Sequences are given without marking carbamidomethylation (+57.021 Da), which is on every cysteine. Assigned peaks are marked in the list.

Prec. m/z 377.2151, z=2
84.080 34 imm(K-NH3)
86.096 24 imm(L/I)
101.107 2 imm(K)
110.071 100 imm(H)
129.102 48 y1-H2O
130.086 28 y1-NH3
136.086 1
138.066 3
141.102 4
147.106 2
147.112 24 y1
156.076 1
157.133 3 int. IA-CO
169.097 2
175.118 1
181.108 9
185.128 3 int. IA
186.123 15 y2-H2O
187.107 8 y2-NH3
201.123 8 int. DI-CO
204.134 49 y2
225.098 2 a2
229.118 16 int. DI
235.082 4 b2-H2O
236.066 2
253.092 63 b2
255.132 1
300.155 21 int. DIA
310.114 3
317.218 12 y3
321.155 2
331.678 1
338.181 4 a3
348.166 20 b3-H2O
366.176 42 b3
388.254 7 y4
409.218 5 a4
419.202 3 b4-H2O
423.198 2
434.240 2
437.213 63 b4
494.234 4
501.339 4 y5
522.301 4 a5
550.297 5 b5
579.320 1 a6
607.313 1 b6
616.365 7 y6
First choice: HDIAIGK (99%)
Chemical formula: C33H56N10O10; Precursor error: -3.2 ppm; Matched intensity: 94%; Species: Flavobacterium johnsoniae; Observed mass: 752.416 Da

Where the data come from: The sample comes from Flavobacterium johnsoniae UW101. Recorded for this sample: strain: UW101; extract: SDS-PAGE gel bands, trypsin digest. Protease for the digest: trypsin. Mass spectrometer: Orbitrap Fusion Lumos.